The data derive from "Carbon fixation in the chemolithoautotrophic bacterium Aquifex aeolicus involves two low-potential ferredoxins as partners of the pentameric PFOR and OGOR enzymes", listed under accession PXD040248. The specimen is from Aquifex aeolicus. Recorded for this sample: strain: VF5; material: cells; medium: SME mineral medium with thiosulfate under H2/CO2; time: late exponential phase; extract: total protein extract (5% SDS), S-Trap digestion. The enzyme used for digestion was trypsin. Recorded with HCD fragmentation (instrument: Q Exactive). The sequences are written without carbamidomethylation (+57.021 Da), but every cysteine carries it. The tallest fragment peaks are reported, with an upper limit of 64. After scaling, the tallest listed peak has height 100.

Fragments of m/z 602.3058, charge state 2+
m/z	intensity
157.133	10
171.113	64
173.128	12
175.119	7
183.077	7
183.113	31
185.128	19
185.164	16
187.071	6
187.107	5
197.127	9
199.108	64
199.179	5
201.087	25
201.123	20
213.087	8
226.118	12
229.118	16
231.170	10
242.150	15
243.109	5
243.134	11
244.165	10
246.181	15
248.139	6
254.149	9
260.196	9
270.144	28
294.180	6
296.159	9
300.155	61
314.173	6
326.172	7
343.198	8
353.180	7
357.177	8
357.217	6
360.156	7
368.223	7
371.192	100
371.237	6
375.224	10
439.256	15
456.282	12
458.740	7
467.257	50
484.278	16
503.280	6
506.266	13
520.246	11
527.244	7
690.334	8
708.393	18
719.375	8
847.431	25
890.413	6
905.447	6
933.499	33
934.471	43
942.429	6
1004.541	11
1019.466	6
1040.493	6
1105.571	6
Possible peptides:
  (+27.99)-VAASGANVMEVK: 85%
Mods: formylation on the N-terminus
Molecular formula: C50H86N14O18S
Precursor error: +0.4 ppm
Cleavages seen: 7 of 11
Interpreted peaks:
199.11 b2
171.11 a2
934.47 y9
270.14 b3
847.43 y8
242.15 a3
246.18 y2
506.27 y4
375.22 y3
357.18 b4
719.38 y6
360.16 internal VME
357.22 y3-H2O
243.11 internal GAN